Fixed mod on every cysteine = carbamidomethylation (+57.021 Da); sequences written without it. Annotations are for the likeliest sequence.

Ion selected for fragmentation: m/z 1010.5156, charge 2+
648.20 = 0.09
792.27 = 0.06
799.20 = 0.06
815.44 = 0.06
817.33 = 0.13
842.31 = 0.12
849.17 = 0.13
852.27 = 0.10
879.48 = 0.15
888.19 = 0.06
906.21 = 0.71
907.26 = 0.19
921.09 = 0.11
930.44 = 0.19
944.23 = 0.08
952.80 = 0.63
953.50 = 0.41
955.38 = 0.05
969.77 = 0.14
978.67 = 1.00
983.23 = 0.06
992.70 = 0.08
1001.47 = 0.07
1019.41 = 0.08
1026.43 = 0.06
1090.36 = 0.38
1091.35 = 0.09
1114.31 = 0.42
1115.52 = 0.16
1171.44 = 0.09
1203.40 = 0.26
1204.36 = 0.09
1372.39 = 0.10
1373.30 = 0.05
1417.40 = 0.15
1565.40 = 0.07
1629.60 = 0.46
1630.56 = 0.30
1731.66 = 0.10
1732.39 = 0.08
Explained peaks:
648.20 y6
792.27 y8
799.20 b7-H2O
815.44 y17++
817.33 b7
849.17 y9
879.48 y18++
888.19 y10-H2O
906.21 y10
907.26 y10 iso1
930.44 b8
952.80 y19++
983.23 b9-H2O
1019.41 y11
1090.36 y12
1091.35 y12 iso1
1114.31 b10
1171.44 b11
1203.40 y13
1204.36 y13 iso1
1372.39 b14
1373.30 b14 iso1
1417.40 y15
1629.60 y17
1630.56 y17 iso1
1731.66 b17
Putative IDs:
* DFKPDTIIAIGGGSPM(ox)DAAK [high]
Modified residues: oxidation on M16
Mass error: +9.1 ppm
Bond coverage: 12 of 19
From protein: Aldehyde-alcohol dehydrogenase (C8U37_1337, A0A2T5I843)
Position in protein: 543-562
Taxon: Trichococcus patagoniensis
Precursor neutral mass: 2019.017 Da
Order taken from the database: P4-D5, T6-I7, G13-S14, P15-D17, A18-K20

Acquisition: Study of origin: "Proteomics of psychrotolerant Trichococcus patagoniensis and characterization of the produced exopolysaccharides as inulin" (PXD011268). The sample under study is from Trichococcus patagoniensis. Experimental condition: strain: DSM 18806T; material: cells; treatment: growth at 30 °C; extract: French press lysate, in-gel tryptic digest; fraction: gel slice a. Digestion: trypsin. Precursors were fragmented using CID; instrument: LTQ Orbitrap. Fragment m/z values are accurate only to about 0.5.